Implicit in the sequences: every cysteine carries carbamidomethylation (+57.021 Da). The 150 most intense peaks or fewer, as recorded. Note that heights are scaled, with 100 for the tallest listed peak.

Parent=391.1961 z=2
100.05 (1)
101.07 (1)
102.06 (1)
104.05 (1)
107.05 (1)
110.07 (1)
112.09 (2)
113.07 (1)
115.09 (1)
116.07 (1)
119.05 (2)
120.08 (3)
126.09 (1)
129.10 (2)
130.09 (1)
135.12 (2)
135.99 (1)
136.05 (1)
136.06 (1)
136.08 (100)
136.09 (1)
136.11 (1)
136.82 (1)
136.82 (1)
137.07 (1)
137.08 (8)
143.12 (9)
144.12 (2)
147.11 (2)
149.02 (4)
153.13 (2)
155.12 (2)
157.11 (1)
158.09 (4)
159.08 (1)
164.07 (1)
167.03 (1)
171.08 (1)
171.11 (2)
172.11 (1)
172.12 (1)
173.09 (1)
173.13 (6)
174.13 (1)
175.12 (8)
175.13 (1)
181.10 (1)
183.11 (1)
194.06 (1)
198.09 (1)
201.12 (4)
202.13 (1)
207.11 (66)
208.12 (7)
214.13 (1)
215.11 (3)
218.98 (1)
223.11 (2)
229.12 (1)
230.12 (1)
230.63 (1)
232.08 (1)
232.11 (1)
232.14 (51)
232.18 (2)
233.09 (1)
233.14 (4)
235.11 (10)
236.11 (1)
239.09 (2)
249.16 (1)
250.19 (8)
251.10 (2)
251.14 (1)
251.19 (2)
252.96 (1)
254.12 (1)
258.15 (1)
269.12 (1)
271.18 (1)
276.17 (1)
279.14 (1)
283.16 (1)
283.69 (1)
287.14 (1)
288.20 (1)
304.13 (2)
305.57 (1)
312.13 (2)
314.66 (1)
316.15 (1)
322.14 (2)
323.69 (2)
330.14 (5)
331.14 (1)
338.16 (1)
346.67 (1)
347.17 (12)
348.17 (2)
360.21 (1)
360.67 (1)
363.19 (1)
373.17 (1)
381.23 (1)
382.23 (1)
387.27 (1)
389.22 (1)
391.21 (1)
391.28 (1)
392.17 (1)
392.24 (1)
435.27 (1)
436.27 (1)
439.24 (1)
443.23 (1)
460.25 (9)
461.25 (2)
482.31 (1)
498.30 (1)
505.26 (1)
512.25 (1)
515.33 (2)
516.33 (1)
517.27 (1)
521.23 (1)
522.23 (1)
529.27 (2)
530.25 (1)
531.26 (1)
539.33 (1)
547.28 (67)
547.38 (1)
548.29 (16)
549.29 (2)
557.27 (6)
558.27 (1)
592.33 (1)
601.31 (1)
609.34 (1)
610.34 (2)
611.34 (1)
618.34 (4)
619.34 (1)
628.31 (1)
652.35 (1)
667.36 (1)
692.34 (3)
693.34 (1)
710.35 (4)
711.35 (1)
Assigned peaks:
175.12,y1
232.14,y2
347.17,y3
460.25,y4
230.63,y4++
547.28,y5
710.35,y6
235.11,b2
322.14,b3
157.11,y1-H2O
158.09,y1-NH3
214.13,y2-H2O
215.11,y2-NH3
330.14,y3-NH3
443.23,y4-NH3
529.27,y5-H2O
530.25,y5-NH3
692.34,y6-H2O
346.67,y6-H2O++
304.13,b3-H2O
207.11,a2
173.13,int. SL-CO
183.11,int. SL-H2O
201.12,int. SL
223.11,int. YS-CO
229.12,int. LD
233.09,int. YS-H2O
251.10,int. YS
316.15,int. SLD
373.17,int. SLDG
112.09,immonium R-NH3
136.08,immonium Y
174.13,int. SL-CO isotope
202.13,int. SL isotope
208.12,a2 isotope
233.14,y2 isotope
236.11,b2 isotope
331.14,y3-NH3 isotope
348.17,y3 isotope
461.25,y4 isotope
531.26,y5-NH3 isotope
548.29,y5 isotope
549.29,y5 2nd isotope
693.34,y6-H2O isotope
711.35,y6 isotope
Putative peptide: AYSLDGR
Estimated confidence: 0.99
PTMs: none; Elemental formula: C33H52N10O12; Monoisotopic mass: 780.3766 Da; Intensity explained: 77%; Bonds covered: 6 of 6; Measured neutral mass: 780.378 Da; Termini: one end was not made by the enzyme; Order not shown by the fragments: none

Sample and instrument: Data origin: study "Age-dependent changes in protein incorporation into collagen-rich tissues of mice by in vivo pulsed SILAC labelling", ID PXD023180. Sample origin: Mus musculus. Experimental condition: treatment: pulsed SILAC heavy lysine diet. Peptides were produced with trypsin as the protease. The data were collected using HCD fragmentation.